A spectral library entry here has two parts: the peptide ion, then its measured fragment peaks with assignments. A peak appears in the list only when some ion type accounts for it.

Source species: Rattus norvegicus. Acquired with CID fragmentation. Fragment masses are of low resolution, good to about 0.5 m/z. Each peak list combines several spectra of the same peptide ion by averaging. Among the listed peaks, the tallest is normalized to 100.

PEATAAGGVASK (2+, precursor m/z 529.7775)
(199.00,15.0)(a2) (227.10,25.0)(b2) (234.30,2.0)(y2)
(298.20,21.5)(b3) (381.20,8.6)(b4-H2O or y9 2+) (399.20,9.0)(b4)
(404.40,2.3)(y4) (452.30,10.2)(b5-H2O) (461.40,9.5)(y5)
(470.40,11.7)(b5) (518.50,41.2)(y6) (520.90,100.0)(p-H2O 2+)
(589.30,45.6)(y7) (590.30,8.4)(y7 isotope) (637.30,2.0)(b8-H2O)
(660.20,27.3)(y8) (661.30,8.3)(y8 isotope) (743.50,3.3)(y9-H2O)
(754.30,4.2)(b9) (761.40,30.8)(y9) (762.60,5.8)(y9 isotope)
(814.40,5.0)(y10-H2O) (825.40,4.9)(b10) (832.40,82.2)(y10)
(833.40,21.4)(y10 isotope) (961.40,5.9)(y11)
Assignment confidence: 99%

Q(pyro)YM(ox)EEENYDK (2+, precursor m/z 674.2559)
(262.20,30.7)(y2) (407.10,5.6)(y3-H2O) (422.20,100.0)(b3)
(423.10,11.7)(b3 isotope) (425.20,36.7)(y3) (426.30,10.4)(y3 isotope)
(522.30,9.8)(y4-NH3) (537.40,48.2)(y8 2+) (539.30,93.9)(y4)
(540.30,18.5)(y4 isotope) (551.10,58.6)(b4) (552.20,8.7)(b4 isotope)
(662.20,26.5)(b5-H2O) (680.30,7.8)(b5) (781.20,6.6)(a6)
(791.30,14.3)(b6-H2O) (797.30,58.0)(y6) (798.30,21.9)(y6 isotope)
(809.10,41.8)(b6) (810.20,20.7)(b6 isotope) (908.30,17.2)(y7-H2O)
(923.30,15.1)(b7) (924.20,9.8)(b7 isotope) (926.30,94.0)(y7)
(927.30,40.1)(y7 isotope) (1068.40,11.0)(b8-H2O) (1086.30,88.7)(b8)
(1087.30,38.6)(b8 isotope) (1201.40,23.2)(b9) (1202.30,9.8)(b9 isotope)
Assignment confidence: 99%